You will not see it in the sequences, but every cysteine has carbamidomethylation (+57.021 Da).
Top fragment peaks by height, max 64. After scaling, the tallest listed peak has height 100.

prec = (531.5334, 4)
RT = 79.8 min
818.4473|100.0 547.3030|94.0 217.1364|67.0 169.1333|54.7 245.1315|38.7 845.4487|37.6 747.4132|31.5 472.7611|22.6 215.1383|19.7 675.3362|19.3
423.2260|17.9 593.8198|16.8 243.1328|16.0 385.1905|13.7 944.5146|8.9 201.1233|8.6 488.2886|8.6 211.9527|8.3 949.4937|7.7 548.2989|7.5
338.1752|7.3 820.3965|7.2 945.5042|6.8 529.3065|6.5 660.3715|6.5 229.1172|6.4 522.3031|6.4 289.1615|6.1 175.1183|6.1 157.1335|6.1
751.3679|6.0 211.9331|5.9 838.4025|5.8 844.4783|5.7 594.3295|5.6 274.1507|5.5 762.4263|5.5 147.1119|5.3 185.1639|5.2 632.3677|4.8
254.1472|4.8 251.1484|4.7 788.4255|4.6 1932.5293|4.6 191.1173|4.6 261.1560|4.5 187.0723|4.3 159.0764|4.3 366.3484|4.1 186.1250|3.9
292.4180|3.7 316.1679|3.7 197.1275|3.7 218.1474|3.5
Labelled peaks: y1+ = 175.1183 | y2+ = 289.1615 | y5+ = 675.3362 | y5++ = 338.1752 | y6+ = 788.4255 | y7+ = 845.4487 | y7++ = 423.2260 | y8+ = 944.5146 | y8++ = 472.7611 | y9++ = 529.3065 | y10++ = 593.8198 | b2+ = 159.0764 | b5+ = 522.3031 | b7+ = 751.3679 | b8+ = 838.4025 | b3-H2O+ = 254.1472 | b8-H2O+ = 820.3965
Assignment: GTLHLNDSVEIVGIKEENR
Match confidence: near certain
Mass error: +1.2 ppm | Intensity explained: 24% | Bonds covered: 12 of 18 | Neutral mass: 2122.104 Da | Stretches of unproven order: G1-T2, L3-L5, N6-D7, K15-E17

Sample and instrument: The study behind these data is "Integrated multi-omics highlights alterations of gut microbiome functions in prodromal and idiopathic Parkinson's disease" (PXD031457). The sample: organism: human gut metagenome; material: feces. Proteins were subjected to digestion with trypsin. The instrument in this experiment was Q Exactive HF.